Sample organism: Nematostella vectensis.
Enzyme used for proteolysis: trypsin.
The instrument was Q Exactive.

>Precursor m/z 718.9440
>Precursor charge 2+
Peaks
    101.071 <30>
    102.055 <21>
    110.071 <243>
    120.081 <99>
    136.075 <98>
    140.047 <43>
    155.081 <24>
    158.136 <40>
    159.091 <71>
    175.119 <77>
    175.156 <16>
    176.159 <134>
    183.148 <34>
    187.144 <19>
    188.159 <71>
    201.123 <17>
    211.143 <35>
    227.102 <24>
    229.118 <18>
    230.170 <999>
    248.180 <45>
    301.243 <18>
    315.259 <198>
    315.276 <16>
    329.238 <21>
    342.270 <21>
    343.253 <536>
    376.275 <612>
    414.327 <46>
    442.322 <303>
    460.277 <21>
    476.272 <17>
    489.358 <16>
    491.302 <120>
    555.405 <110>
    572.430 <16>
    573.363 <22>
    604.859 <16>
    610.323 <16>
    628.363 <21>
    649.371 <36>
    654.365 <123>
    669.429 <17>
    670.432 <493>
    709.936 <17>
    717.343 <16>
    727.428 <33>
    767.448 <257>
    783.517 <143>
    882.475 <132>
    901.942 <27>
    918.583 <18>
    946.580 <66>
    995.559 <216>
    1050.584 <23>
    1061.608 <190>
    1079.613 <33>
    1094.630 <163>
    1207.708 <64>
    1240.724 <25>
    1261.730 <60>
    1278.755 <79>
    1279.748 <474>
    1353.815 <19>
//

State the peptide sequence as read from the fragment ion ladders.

For precursor m/z 718.9440 and charge 2+: neutral mass 1435.873 Da.

y series | from C-terminus | start H2O + H+ (19.018):
y1 376.275: +357.257 = K(+229.16)
y2 491.302: +115.027 = D
y3 654.365: +163.063 = Y
y4 767.448: +113.083 = L/I
y5 882.475: +115.027 = D
y6 995.559: +113.084 = L/I
y7 1094.630: +99.071 = V
Last y ion to MH+: 342.25 = L/I with the terminal +229.16

Beginning at a proton (1.007), read the b ions from the N-terminus:
b1 343.253: +342.246 = L/I with the terminal +229.16
b2 442.322: +99.069 = V
b3 555.405: +113.083 = L/I
b4 670.432: +115.027 = D
b5 783.517: +113.085 = L/I
b6 946.580: +163.063 = Y
b7 1061.608: +115.028 = D
What is left from the last b ion to MH+ less water: 357.26 = K(+229.16)

It matches (tmt)-LVLDLYDK(tmt), which is 1435.869 Da by calculation. Caveat: nothing in these steps tells L from I.

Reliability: 0.99
Explained peaks:
  376.275 y1
  491.302 y2
  654.365 y3
  767.448 y4
  882.475 y5
  995.559 y6
  1094.630 y7
  343.253 b1
  442.322 b2
  555.405 b3
  670.432 b4
  783.517 b5
  946.580 b6
  1061.608 b7
  315.259 a1
  414.327 a2
  918.583 a6
  709.936 p-H2O(2+)
  201.123 int(LD-CO)
  229.118 int(LD)
  136.075 imm(Y)
  230.170 cleaved tag